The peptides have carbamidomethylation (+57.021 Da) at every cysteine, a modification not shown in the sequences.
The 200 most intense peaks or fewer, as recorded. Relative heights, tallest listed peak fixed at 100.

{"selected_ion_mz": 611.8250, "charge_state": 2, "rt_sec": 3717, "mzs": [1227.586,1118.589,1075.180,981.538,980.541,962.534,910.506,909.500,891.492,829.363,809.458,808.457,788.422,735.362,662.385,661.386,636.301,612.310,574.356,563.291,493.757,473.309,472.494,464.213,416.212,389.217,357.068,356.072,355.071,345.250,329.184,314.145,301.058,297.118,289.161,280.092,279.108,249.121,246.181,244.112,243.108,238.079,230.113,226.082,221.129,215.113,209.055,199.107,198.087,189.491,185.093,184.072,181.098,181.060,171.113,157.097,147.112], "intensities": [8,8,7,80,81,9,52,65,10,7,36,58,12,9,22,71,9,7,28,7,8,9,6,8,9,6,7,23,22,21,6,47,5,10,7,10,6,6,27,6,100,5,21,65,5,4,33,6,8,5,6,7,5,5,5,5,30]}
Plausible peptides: {"NQATFSTQVVK": "very high, 99%"}
Modified residues: none
Calculated mass: 1221.6354 Da
Precursor error: +0.1 ppm
Matched intensity: 77%
Backbone bonds with an ion: 9 of 10
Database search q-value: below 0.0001
From protein: HTH cro/C1-type domain-containing protein (B9G79_10245, A0A1Z3N8X2)
Location: 191-201
Observed mass: 1221.635 Da
Residues the ladder does not order: N1-Q2
Annotated peaks: y1 147.112, y2 246.181, y3 345.250, y4 473.309, y5 574.356, y6 661.386, y7 808.457, y8 909.500, y9 980.541, b2 243.108, b3 314.145, y8-H2O 891.492, y9-H2O 962.534, b2-NH3 226.082, b3-NH3 297.118, a2 215.113, int TF-CO 221.129, int TQ 230.113, int TF 249.121, int TQV 329.184, int STQV 416.212, int FSTQ 464.213, b2 isotope 244.112, y6 isotope 662.385, y7 isotope 809.458, y8 isotope 910.506, y9 isotope 981.538

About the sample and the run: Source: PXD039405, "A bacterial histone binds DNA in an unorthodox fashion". Recorded for this sample: organism: Bdellovibrio bacteriovorus; material: cells; extract: whole cell extract; method: Q Exactive, HCD, 120 min gradient. The protease here was trypsin. MS/MS fragmentation: HCD.